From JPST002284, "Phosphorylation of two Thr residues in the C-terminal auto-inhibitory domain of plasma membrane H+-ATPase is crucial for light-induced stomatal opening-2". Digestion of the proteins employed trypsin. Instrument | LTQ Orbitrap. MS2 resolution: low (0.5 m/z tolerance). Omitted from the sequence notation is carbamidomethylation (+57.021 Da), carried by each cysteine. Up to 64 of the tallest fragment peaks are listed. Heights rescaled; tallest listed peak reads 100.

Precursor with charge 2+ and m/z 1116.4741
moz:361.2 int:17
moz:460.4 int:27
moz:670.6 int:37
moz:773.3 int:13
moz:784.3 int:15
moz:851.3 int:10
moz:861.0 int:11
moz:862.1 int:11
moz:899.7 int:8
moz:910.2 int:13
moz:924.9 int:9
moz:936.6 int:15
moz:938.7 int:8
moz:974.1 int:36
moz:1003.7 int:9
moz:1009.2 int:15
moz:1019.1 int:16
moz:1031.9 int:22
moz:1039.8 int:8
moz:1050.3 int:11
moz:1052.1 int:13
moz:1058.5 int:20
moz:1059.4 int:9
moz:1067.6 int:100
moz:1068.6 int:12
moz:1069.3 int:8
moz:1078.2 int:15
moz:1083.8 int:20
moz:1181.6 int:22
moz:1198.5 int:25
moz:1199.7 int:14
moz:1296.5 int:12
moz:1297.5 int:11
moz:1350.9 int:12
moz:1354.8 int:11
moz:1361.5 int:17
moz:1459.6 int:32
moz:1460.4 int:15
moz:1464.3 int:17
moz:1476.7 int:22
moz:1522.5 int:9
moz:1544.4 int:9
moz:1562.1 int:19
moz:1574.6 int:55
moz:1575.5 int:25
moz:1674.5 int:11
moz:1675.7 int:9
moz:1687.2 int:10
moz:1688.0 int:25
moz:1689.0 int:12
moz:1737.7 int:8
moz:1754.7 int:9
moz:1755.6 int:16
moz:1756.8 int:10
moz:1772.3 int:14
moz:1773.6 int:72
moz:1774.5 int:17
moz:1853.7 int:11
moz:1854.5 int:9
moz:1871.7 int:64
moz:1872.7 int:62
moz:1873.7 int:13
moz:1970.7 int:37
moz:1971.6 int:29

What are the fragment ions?
361.2 -> y3 +VDK; 460.4 -> y4 +V; 670.6 -> y6 +PI; 784.3 -> y7 +N; 899.7 -> y8 +D; 1181.6 -> y10 +S[Phospho]D; 1296.5 -> y11 +D; 1459.6 -> y12 +Y; 1574.6 -> y13 +D; 1688.0 -> y14 +L; 910.2 -> y15²⁺ +M; 938.7 -> y16²⁺ +G; 974.1 -> y17²⁺ +A; 773.3 -> b8; 936.6 -> b9 +Y; 1871.7 -> b17; 1970.7 -> b18 +V; 1198.5 -> y11-H3PO4; 1361.5 -> y12-H3PO4; 1476.7 -> y13-H3PO4; 861.0 -> y15-H3PO4²⁺; 924.9 -> y17-H3PO4²⁺; 1544.4 -> b14-H2O; 1754.7 -> b16-H2O; 1755.6 -> b16-NH3; 1773.6 -> b17-H3PO4; 1853.7 -> b17-H2O; 1067.6 -> parent-H3PO4²⁺; 1297.5 -> y11 iso1; 1460.4 -> y12 iso1; 1575.5 -> y13 iso1; 1689.0 -> y14 iso1; 1756.8 -> b16-NH3 iso1; 1774.5 -> b17-H3PO4 iso1; 1854.5 -> b17-H2O iso1; 1872.7 -> b17 iso1; 1971.6 -> b18 iso1

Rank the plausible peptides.
AVDAGMLDYDS[Phospho]DDNPIVVDK
Certainty: 0.99

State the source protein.
DEAD-box ATP-dependent RNA helicase 24 (RH24, O22907), residues 150 to 169 (not unique: other genes encoding it, 2).

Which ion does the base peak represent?
You are looking at parent-H3PO4²⁺ at m/z 1067.6, which corresponds to the whole peptide after loss of phosphoric acid.

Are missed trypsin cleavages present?
No, none.